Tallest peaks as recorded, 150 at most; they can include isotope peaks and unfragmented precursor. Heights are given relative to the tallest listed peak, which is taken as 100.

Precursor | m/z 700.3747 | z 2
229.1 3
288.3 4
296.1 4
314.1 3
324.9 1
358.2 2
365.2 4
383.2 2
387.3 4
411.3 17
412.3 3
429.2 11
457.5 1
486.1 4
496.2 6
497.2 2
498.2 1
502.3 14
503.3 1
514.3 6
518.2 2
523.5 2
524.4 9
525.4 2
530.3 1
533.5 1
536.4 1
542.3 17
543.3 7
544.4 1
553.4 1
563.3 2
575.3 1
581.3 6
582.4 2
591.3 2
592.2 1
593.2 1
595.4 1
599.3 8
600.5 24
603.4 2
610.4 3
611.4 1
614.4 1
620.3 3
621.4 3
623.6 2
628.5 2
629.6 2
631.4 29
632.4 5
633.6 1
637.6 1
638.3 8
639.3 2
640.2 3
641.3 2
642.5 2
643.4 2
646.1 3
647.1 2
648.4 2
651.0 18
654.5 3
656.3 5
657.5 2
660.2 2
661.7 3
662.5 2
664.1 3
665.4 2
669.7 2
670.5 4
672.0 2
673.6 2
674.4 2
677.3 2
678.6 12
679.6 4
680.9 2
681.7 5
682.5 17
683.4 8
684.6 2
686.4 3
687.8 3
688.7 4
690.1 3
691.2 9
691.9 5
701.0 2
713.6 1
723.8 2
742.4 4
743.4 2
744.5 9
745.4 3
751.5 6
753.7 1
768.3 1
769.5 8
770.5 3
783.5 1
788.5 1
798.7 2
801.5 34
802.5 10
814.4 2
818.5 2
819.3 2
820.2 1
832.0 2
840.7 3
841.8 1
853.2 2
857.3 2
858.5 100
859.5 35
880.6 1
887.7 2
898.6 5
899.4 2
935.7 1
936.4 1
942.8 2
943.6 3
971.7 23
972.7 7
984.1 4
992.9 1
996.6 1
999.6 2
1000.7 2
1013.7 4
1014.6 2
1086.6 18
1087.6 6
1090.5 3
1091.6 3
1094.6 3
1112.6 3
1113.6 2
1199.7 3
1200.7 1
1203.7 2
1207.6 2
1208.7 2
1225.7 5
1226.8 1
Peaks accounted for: y2 (288.3), y3 (387.3), y4 (502.3), y5 (631.4), y6 (744.5), y7 (801.5), y8 (858.5), y9 (971.7), y10 (1086.6), y11 (1199.7), y11^2+ (600.5), b3 (314.1), b4 (429.2), b5 (542.3), b6 (599.3), b7 (656.3), b8 (769.5), b9 (898.6), b11 (1112.6), b12 (1225.7), b3-H2O (296.1), b4-H2O (411.3), b5-H2O (524.4), b6-H2O (581.3), b7-H2O (638.3), b8-H2O (751.5), b11-H2O (1094.6), a5 (514.3), precursor-H2O^2+ (691.2), b4-H2O 13C (412.3), y4 13C (503.3), b5-H2O 13C (525.4), b5 13C (543.3), b6-H2O 13C (582.4), y5 13C (632.4), b7-H2O 13C (639.3), b7 13C (657.5), y6 13C (745.4), b8 13C (770.5), y7 13C (802.5), y8 13C (859.5), b9 13C (899.4), y9 13C (972.7), y10 13C (1087.6), b11 13C (1113.6), y11 13C (1200.7), b12 13C (1226.8)
ID: EALDLGGLEDVLR
Confidence: 0.99
Mods: none
Theoretical neutral mass: 1398.7355 Da
Precursor error: -0.4 ppm
Explained intensity: 64%
Bond coverage: 11 of 12
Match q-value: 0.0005
Precursor neutral mass: 1398.735 Da
Stretches of unproven order: E1-A2

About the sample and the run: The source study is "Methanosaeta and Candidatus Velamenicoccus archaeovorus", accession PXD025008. Sample conditions: run type: fraction series; organism: Methanosaeta and Candidatus Velamenicoccus archaeovorus (enrichment culture); material: cells; medium: methanogenic medium with limonene as carbon source; fraction: gel slice 02. The proteins were cleaved with trypsin. Tandem mass spectra were obtained on LTQ Orbitrap Velos by means of CID fragmentation. Fragments were measured at unit resolution, so match them within 0.5 m/z.